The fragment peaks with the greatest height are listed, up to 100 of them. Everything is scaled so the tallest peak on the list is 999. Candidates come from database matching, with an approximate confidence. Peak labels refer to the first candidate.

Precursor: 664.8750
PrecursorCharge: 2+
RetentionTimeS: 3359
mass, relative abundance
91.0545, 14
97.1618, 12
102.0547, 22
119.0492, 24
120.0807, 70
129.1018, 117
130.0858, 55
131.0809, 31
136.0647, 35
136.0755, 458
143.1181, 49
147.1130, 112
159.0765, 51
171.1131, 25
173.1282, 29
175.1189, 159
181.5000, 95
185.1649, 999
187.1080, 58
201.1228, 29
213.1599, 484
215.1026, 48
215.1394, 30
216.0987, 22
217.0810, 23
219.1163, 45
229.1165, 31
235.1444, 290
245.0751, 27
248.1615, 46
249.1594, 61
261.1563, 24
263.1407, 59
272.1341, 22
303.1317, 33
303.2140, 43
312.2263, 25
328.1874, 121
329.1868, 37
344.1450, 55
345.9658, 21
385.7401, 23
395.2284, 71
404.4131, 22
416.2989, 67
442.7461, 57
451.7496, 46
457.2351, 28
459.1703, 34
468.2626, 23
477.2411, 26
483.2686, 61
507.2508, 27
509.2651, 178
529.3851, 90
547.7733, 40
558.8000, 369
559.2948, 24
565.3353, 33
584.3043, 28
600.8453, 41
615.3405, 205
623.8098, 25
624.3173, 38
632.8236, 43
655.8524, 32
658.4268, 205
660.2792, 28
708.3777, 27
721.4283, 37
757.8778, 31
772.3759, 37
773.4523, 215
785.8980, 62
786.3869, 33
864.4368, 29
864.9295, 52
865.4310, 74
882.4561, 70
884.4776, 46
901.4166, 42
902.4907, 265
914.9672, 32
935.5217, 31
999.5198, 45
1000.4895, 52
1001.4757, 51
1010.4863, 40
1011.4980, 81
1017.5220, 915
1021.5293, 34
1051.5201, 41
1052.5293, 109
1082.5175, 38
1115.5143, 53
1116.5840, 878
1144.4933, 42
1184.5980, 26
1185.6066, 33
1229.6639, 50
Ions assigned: y1 at 175.1189 | y2 at 303.2140 | y3 at 416.2989 | y4 at 529.3851 | y5 at 658.4268 | y6 at 773.4523 | y7 at 902.4907 | y7^2 at 451.7496 | y8 at 1017.5220 | y8^2 at 509.2651 | y9 at 1116.5840 | y9^2 at 558.8000 | y10 at 1229.6639 | y10^2 at 615.3405 | b2 at 213.1599 | b3 at 312.2263 | y7-H2O at 884.4776 | y7-H2O^2 at 442.7461 | y8-H2O at 999.5198 | y8-NH3 at 1000.4895 | a2 at 185.1649 | internal VD-CO at 187.1080 | internal VD at 215.1026 | internal DE-CO at 217.0810 | internal DE at 245.0751 | internal LVD at 328.1874 | internal VDE at 344.1450 | internal VDED at 459.1703 | imm. E at 102.0547
Peptide candidates:
  VLVDEDEILKR, probability 0.99
Theoretical neutral mass: 1327.7347 Da; Error: +0.5 ppm; Explained intensity: 61%; Backbone bonds with an ion: 10 of 10; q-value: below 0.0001; Protein: Embryo defective 1703 (KIW84_045466, A0A9D4XNW4); Protein's organism: Pisum sativum; Observed mass: 1327.735 Da; Order taken from the database: none

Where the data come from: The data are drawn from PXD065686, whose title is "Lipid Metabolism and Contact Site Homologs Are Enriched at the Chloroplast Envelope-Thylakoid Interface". Sample from Lathyrus oleraceus. Experimental condition: material: chloroplast membrane fraction; extract: sucrose gradient membrane fraction, in-gel tryptic digest. The protein sample was treated with trypsin for digestion. Data acquired on Orbitrap Eclipse.